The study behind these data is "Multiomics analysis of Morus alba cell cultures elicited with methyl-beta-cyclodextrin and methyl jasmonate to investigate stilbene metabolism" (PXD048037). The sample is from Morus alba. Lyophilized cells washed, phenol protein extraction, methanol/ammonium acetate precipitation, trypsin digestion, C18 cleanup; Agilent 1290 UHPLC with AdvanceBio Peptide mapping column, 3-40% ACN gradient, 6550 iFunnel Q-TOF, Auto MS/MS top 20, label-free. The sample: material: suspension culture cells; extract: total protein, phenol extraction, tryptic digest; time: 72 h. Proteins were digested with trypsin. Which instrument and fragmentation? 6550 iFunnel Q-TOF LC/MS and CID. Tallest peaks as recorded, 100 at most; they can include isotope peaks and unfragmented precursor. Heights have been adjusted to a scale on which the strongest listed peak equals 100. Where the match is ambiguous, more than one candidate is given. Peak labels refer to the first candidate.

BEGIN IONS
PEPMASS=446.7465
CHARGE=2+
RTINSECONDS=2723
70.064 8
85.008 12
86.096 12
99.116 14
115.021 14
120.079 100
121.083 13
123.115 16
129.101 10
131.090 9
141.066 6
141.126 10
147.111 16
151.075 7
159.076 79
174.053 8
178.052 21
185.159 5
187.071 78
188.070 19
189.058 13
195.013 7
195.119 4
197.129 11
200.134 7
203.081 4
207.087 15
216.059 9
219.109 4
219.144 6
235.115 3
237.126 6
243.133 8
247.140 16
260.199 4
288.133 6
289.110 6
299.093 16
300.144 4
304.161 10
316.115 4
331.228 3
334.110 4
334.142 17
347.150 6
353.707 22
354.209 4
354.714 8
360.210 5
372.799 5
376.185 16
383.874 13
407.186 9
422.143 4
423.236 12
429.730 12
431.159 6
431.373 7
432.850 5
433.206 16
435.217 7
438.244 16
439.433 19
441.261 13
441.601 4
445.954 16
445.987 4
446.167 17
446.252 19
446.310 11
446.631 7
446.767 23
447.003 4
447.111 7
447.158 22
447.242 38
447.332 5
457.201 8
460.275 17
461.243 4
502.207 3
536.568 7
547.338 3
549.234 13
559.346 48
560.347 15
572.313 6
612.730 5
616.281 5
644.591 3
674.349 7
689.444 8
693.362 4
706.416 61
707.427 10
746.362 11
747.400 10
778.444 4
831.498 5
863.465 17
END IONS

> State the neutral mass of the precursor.
That works out to 891.478 Da: (m/z − 1.00728) × 2.

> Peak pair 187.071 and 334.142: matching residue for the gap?
The two peaks differ by 147.071; this matches phenylalanine (F), residue mass 147.068.

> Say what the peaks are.
86.096 (imm(L/I)), 120.079 (imm(F)), 121.083 (imm(F) M+1), 129.101 (y1-H2O), 147.111 (y1), 159.076 (a2), 187.071 (b2), 260.199 (y2), 331.228 (y3), 334.142 (b3), 353.707 (y6^2+), 354.209 (y6^2+ M+1), 376.185 (FVE internal), 433.206 (b4), 460.275 (y4), 559.346 (y5), 560.347 (y5 M+1), 706.416 (y6), 746.362 (b7)

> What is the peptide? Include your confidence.
DAFVEALK
Chance of being right: 0.90